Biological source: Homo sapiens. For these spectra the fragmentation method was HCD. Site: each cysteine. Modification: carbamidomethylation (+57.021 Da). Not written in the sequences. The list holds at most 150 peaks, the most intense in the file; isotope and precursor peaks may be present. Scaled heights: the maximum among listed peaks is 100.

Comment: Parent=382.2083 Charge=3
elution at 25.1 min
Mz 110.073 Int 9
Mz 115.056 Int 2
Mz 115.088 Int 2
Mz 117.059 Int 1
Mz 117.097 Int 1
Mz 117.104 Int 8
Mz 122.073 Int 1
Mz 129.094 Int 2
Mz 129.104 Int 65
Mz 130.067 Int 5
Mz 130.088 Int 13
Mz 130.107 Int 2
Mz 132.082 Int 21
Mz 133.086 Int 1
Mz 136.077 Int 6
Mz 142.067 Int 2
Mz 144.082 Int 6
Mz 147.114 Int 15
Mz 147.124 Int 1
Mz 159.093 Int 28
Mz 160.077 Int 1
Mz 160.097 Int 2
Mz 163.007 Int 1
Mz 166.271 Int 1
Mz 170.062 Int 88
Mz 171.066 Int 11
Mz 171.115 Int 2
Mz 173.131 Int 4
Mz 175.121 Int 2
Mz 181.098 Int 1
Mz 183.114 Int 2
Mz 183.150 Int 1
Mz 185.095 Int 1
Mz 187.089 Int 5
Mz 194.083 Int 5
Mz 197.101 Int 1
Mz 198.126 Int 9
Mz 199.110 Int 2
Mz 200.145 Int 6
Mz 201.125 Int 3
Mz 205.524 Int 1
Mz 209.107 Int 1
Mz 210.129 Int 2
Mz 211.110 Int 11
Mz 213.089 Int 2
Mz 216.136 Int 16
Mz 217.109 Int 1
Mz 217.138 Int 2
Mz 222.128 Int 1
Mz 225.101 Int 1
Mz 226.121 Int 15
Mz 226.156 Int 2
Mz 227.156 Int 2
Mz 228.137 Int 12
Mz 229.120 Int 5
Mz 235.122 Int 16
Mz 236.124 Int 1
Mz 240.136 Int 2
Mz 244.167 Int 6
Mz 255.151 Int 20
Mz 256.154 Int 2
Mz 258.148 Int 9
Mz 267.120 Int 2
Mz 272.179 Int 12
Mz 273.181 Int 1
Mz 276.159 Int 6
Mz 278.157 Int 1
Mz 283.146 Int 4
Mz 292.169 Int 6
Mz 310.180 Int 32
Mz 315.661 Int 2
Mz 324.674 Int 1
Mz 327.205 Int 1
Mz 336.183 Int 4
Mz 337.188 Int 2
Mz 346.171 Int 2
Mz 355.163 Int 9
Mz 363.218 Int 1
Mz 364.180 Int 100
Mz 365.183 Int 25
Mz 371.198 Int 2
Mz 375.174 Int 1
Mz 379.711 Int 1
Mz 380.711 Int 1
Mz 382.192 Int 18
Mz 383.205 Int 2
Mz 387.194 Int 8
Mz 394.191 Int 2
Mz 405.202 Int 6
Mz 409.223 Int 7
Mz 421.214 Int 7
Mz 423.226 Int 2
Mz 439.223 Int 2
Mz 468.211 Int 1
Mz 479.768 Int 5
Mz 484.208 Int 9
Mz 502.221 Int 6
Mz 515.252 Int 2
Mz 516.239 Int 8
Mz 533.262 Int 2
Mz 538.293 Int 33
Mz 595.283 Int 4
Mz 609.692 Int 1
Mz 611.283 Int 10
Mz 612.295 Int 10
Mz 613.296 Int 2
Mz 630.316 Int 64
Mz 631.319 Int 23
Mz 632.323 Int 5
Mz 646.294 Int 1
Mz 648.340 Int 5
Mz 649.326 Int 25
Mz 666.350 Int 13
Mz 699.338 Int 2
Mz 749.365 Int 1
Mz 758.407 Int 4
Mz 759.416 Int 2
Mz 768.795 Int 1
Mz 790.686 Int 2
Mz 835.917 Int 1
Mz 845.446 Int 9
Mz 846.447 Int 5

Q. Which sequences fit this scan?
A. WISKPQEEK [confident, 99%]

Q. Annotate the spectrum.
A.
129.104	y1-H2O
130.088	y1-NH3
130.107	y1-H2O isotope
147.114	y1
159.093	imm. W
160.097	imm. W isotope
258.148	y2-H2O
272.179	a2
273.181	a2 isotope
276.159	y2
315.661	y5++
355.163	int PQE
371.198	y6-NH3++
379.711	y6++
387.194	y3-H2O
405.202	y3
423.226	y7++
479.768	y8++
484.208	int PQEE
515.252	y4-H2O
516.239	y4-NH3
533.262	y4
630.316	y5
631.319	y5 isotope
632.323	y5 2nd isotope
758.407	y6
759.416	y6 isotope
845.446	y7
846.447	y7 isotope

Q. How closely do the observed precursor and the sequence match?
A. The deviation from the calculated m/z of 382.2048 is +9.3 ppm.

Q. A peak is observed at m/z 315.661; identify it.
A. It is y5++ at m/z 315.661: the last 5 residues (PQEEK), charge 2+.